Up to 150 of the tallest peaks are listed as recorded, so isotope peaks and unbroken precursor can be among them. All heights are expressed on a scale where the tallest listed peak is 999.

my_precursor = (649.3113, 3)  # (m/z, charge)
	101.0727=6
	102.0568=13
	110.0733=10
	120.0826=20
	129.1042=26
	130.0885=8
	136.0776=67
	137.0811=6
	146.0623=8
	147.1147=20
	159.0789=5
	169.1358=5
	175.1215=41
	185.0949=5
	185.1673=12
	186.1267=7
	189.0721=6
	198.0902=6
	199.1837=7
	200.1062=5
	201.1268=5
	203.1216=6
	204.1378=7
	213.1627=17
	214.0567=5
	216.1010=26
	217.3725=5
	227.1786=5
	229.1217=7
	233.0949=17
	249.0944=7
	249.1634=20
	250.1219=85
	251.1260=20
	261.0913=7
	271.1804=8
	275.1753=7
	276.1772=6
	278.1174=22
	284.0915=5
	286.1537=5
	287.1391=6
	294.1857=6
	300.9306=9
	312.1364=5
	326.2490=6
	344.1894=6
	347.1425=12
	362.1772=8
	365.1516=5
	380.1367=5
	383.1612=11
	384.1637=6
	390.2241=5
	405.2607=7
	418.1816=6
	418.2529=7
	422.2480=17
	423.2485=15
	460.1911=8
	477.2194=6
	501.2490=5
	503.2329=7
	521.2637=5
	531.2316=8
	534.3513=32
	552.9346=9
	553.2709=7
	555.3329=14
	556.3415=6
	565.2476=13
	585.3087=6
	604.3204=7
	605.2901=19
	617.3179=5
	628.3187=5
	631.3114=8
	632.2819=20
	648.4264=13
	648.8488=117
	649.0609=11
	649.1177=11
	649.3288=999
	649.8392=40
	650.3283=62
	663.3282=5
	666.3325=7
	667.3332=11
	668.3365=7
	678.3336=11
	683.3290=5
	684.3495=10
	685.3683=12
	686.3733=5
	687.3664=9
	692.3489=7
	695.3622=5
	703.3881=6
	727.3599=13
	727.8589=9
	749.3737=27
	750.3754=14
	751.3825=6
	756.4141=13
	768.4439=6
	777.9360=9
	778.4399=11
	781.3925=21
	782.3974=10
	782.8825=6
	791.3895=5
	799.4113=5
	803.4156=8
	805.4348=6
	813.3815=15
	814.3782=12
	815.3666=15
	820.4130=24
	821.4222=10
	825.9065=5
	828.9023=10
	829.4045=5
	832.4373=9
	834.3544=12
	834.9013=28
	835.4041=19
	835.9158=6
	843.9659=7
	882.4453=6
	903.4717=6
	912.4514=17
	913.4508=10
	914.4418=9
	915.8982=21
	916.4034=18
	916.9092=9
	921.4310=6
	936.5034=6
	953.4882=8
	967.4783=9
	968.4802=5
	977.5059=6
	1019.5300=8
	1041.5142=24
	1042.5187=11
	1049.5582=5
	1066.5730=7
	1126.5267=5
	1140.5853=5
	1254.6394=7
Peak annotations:
147.1147,y1
422.2480,y3
684.3495,y5
813.3815,y6
912.4514,y7
1041.5142,y8
521.2637,y8²⁺
1140.5853,y9
1254.6394,y10
727.3599,y12²⁺
791.3895,y13²⁺
834.9013,y14²⁺
278.1174,b2
365.1516,b3
129.1042,y1-H2O
130.0885,y1-NH3
666.3325,y5-H2O
977.5059,y8-CH4SO
683.3290,y11-NH3²⁺
695.3622,y12-CH4SO²⁺
782.8825,y13-NH3²⁺
825.9065,y14-H2O²⁺
261.0913,b2-NH3
347.1425,b3-H2O
250.1219,a2
287.1391,int SQA
101.0727,imm(Q)
102.0568,imm(E)
120.0826,imm(F)
136.0776,imm(Y)
137.0811,imm(Y) M+1
251.1260,a2 M+1
727.8589,y12²⁺ M+1
814.3782,y6 M+1
835.4041,y14²⁺ M+1
913.4508,y7 M+1
1042.5187,y8 M+1
Suggested sequence: NYSQAQNVEVEFDM(+15.99)KK, probability 0.90
Modifications: oxidation on M14; Precursor error: +12.0 ppm; Backbone bonds with an ion: 11 of 15; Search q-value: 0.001; Protein: Transcription termination/antitermination protein NusA (nusA, A0AAW9JU36); Taxon: Carnobacterium maltaromaticum; Measured neutral mass: 1944.912 Da; Residues whose order the peaks leave open: N1-Y2, A5-Q6, F12-D13, M14-K15

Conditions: Conditions of this sample: material: bacterial cells; medium: meat simulation medium; time: exponential growth phase. Digestion: trypsin. Acquisition: HCD on Q Exactive HF-X.